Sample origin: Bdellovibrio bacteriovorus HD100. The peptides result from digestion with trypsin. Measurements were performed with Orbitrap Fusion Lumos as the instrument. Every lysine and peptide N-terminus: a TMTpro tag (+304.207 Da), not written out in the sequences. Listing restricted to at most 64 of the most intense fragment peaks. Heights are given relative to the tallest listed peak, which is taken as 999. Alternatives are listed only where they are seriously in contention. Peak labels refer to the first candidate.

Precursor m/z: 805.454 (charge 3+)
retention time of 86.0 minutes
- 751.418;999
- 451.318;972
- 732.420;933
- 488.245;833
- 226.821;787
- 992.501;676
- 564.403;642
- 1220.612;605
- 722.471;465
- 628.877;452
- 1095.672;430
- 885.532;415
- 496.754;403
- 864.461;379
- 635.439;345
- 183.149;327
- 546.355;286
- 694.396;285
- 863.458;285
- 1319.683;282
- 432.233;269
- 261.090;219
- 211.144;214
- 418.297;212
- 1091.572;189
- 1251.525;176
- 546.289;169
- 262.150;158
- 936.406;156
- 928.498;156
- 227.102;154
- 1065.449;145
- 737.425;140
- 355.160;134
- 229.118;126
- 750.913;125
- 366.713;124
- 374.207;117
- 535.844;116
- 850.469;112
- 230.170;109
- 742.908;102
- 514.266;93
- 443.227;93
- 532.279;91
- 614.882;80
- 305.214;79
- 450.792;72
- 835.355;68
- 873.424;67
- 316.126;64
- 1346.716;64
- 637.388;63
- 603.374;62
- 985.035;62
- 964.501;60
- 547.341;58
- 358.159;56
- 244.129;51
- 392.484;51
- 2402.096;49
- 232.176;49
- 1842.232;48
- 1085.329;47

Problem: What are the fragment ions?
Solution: 183.15 (PI-CO internal), 211.14 (PI internal), 229.12 (EV internal), 261.09 (EM internal), 305.21 (cleaved tag), 358.16 (EVE internal), 374.21 (PIY internal), 418.30 (b1+), 451.32 (y1+), 532.28 (PIYSA internal), 546.36 (b2+), 564.40 (y2+), 603.37 (b3+), 635.44 (y3+), 722.47 (y4+), 732.42 (b4+), 863.46 (b5+), 885.53 (y5+), 964.50 (a6+), 992.50 (b6+), 1091.57 (b7+), 1095.67 (y7+), 1220.61 (b8+), 1319.68 (b9+)

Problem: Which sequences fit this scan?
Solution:
- LQGEMEVEVPIYSAIK (0.99)
Probable second peptide in the scan: YKGLGEMNPEQLWETTMDPESR [z=4] - 262.15 (y2+), 488.25 (y4+), 835.36 (y7+), 936.41 (y8+), 1065.45 (y9+), 1251.53 (y10+)